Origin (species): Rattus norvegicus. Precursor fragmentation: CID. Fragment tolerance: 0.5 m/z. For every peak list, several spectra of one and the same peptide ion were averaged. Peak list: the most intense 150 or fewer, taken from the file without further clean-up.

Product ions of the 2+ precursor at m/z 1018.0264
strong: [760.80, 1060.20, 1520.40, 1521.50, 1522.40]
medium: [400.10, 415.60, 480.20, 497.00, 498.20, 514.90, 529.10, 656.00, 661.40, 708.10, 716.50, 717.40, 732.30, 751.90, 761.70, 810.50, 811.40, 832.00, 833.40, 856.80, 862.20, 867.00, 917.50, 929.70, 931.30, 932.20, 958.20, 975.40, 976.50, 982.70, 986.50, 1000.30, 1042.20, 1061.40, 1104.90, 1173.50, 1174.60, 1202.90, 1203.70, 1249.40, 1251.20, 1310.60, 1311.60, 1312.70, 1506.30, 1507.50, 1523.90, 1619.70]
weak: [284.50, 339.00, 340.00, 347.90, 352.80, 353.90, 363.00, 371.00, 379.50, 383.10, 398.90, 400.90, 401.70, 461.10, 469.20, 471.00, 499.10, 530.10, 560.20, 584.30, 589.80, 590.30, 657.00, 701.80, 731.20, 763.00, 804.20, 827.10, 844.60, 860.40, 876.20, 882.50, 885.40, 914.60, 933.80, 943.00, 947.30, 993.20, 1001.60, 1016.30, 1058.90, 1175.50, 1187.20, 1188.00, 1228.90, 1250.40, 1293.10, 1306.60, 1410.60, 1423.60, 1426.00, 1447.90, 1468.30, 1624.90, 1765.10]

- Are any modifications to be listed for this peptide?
  No.

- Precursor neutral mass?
  2034.038 Da, found by subtracting 1.00728 from the m/z and multiplying the difference by 2.

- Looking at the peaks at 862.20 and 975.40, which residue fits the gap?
  The residue matching the gap of 113.20 is leucine or isoleucine (L/I), residue mass 113.08.

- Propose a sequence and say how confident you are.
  {"SNTLVPIHIEVTSDEQPR": 0.99}

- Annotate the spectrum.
  y13	1520.40
y13 M+1	1521.50
y13++	760.80
y9	1060.20
y7	832.00
y10	1173.50
y14++	810.50
y11	1310.60
y11++	656.00
y4	529.10
y8	931.30
b9	975.40
y14	1619.70
y11 M+1	1311.60
b5	514.90
b5-H2O	497.00
y10 M+1	1174.60
y16++	917.50
y8 M+1	932.20
y15++	867.00
b9 M+1	976.50
y3	400.10
b8	862.20
b7-NH3	708.10
y6	731.20
y12	1423.60
y4 M+1	530.10
b4-NH3	398.90
a6	584.30

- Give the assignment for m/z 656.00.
  m/z 656.00: y11++, the last 11 residues (HIEVTSDEQPR), charge 2+.

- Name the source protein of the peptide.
  Sorbin and SH3 domain-containing protein 2 (Sorbs2, O35413), residues 668 to 685.

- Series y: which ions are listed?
  y3, y4, y6, y7, y8, y9, y10, y11, y12, y13, y14, y15 and y16.